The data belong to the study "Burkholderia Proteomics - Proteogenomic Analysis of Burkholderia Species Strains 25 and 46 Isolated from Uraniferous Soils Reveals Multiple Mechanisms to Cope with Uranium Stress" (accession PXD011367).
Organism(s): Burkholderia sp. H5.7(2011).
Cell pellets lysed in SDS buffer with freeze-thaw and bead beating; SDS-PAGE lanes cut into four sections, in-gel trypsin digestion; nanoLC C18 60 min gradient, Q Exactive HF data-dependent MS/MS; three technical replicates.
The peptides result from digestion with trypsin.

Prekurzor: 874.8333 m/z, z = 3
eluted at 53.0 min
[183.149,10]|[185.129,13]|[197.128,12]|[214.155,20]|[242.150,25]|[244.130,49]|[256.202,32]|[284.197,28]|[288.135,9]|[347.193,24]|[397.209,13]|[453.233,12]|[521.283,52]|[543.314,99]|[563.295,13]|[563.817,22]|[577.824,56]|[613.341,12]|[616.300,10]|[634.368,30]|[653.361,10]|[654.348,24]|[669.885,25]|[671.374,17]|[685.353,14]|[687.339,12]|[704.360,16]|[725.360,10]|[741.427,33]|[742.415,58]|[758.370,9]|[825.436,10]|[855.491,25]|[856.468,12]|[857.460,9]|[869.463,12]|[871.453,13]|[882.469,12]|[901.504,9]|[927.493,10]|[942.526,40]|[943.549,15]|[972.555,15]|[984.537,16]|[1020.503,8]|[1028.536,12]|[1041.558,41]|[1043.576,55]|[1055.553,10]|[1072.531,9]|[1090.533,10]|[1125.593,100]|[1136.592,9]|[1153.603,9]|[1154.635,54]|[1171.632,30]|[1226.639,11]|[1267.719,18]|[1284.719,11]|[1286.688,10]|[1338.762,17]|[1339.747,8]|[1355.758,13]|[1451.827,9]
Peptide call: LLSVKDAQE(+57.02)LIALQASLTQPVAEK
Match confidence: 25%
Alternatives: (+57.02)-LLSVKDAQELIALQASLTQPVAEK (5%)
Interpreted peaks, taking the likeliest candidate:
347.19: y3
543.31: y5
671.37: y6
1043.58: y10
1171.63: y11
1284.72: y12
1355.76: y13
855.49: b8
1041.56: b9
521.28: b9^2
1154.64: b10
577.82: b10^2
1267.72: b11
634.37: b11^2
1338.76: b12
669.89: b12^2
653.36: y6-18
654.35: y6-17
185.13: internal IA
197.13: internal PV
214.16: internal LQ-28
242.15: internal LQ
244.13: internal KD
397.21: internal PVAE